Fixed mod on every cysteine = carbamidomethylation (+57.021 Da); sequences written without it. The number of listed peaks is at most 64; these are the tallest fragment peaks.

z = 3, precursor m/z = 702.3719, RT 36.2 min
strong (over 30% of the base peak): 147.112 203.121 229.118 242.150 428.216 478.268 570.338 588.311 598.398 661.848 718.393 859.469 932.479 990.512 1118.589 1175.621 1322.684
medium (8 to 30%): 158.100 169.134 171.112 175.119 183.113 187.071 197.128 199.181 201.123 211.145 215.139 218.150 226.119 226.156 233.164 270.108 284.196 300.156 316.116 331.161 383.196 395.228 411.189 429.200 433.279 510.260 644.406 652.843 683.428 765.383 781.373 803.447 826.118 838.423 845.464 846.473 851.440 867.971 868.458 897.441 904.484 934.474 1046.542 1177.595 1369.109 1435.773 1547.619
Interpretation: AAVEEGIIFGGGSAYIHASKK - confident
Formula: C95H149N25O29; Theoretical neutral mass: 2104.0953 Da; Share of listed intensity explained: 45%; Bond coverage: 12 of 20; Protein match: Chaperonin GroEL (groL, B0MGN8); Measured neutral mass: 2104.094 Da
Ions assigned: 147.112 y1 | 242.150 b3 | 284.196 int GII | 300.156 int AVE | 316.116 int EEG | 429.200 int AVEE | 433.279 y4 | 570.338 y5 | 588.311 y12²⁺ | 652.843 y13-H2O²⁺ | 661.848 y13²⁺ | 683.428 y6 | 718.393 y14²⁺ | 803.447 y16²⁺ | 846.473 y7 | 867.971 y17²⁺ | 932.479 y18²⁺ | 1118.589 y11 | 1175.621 y12 | 1322.684 y13 | 1435.773 y14

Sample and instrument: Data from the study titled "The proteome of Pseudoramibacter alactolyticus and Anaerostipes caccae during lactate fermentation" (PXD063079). Species listed for the study: Anaerostipes caccae and Pseudoramibacter alactolyticus. Sample details: material: cells; time: mid-exponential phase. Enzyme used for proteolysis: trypsin. MS instrument: Q Exactive | fragmentation: HCD.